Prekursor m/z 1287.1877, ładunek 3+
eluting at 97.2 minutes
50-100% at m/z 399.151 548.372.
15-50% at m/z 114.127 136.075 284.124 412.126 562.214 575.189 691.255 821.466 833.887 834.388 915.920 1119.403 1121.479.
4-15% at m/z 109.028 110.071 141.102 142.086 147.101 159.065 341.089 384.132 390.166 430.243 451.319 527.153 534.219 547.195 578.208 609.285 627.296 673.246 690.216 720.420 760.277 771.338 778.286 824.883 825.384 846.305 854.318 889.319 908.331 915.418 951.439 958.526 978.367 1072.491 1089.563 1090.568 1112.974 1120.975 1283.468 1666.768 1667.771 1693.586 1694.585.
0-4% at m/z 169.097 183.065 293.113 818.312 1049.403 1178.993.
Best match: (ac)-SYPADDYESEAAYDPY(ph)AYPSDYDMHTGDPK(tmtpro) (prob. 80%)
Fragment assignments:
- 110.071: imm H
- 136.075: imm Y
- 284.124: int PAD
- 293.113: b2
- 384.132: int DMH
- 390.166: b3
- 399.151: int PADD
- 412.126: int PY(ph)A
- 451.319: y1
- 527.153: int DPY(ph)A
- 547.195: int YDMH
- 548.372: y2
- 562.214: int PADDY
- 575.189: int PY(ph)AY
- 578.208: int PSDYD
- 673.246: b6-H2O
- 691.255: b6
- 720.420: y4
- 821.466: y5
- 824.883: y12-H2O++
- 825.384: y12-H2O++ iso1
- 833.887: y12++
- 834.388: y12++ iso1
- 854.318: b7
- 915.418: y13++
- 958.526: y6
- 1089.563: y7
- 1090.568: y7 iso1
- 1120.975: y16++
- 1666.768: y12
- 1667.771: y12 iso1

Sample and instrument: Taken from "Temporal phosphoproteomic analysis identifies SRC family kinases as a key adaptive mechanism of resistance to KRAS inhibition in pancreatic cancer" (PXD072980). Species: Homo sapiens. Sample conditions: strain: Panc 04.03; material: pancreatic cancer cells. The enzyme used for digestion was trypsin. Acquisition: HCD on Orbitrap Exploris 480.